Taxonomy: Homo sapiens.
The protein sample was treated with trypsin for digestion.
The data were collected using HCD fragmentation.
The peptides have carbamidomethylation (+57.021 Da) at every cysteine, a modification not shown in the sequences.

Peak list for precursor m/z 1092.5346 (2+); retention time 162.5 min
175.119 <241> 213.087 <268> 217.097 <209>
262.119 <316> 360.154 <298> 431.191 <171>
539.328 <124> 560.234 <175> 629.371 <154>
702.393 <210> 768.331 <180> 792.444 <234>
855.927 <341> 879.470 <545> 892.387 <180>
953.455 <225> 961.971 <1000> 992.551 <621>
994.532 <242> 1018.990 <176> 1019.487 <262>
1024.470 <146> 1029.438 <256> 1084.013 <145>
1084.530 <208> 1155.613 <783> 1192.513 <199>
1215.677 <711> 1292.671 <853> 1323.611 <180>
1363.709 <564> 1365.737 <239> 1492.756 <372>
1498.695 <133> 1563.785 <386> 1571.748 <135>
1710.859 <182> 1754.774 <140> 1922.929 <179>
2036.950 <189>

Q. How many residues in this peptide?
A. It contains 18 residues.

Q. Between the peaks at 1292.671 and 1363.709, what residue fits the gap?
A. Observed difference: 71.038. Matching residue: alanine (A). Residue mass: 71.037.

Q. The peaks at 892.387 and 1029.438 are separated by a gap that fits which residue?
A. For a gap of 137.051, the match is histidine (H), with residue mass 137.059.

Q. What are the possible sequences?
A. FNPDFAEAHYLSYLNNLR
Match probability: 99%
Runners-up: n/a

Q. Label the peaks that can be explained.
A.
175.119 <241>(y(1)) 213.087 <268>(internal PD) 217.097 <209>(?)
262.119 <316>(b(2)) 360.154 <298>(internal PDF) 431.191 <171>(internal PDFA)
539.328 <124>(?) 560.234 <175>(internal PDFAE) 629.371 <154>(y(5))
702.393 <210>(?) 768.331 <180>(?) 792.444 <234>(y(6))
855.927 <341>(y(14)++) 879.470 <545>(y(7)) 892.387 <180>(b(8))
953.455 <225>(y(16)-NH3++) 961.971 <1000>(y(16)++) 992.551 <621>(y(8))
994.532 <242>(?) 1018.990 <176>(y(17)++) 1019.487 <262>(y(17)++ iso1)
1024.470 <146>(?) 1029.438 <256>(b(9)) 1084.013 <145>(precursor-NH3++)
1084.530 <208>(?) 1155.613 <783>(y(9)) 1192.513 <199>(b(10))
1215.677 <711>(?) 1292.671 <853>(y(10)) 1323.611 <180>(?)
1363.709 <564>(y(11)) 1365.737 <239>(?) 1492.756 <372>(y(12))
1498.695 <133>(?) 1563.785 <386>(y(13)) 1571.748 <135>(?)
1710.859 <182>(y(14)) 1754.774 <140>(?) 1922.929 <179>(y(16))
2036.950 <189>(?)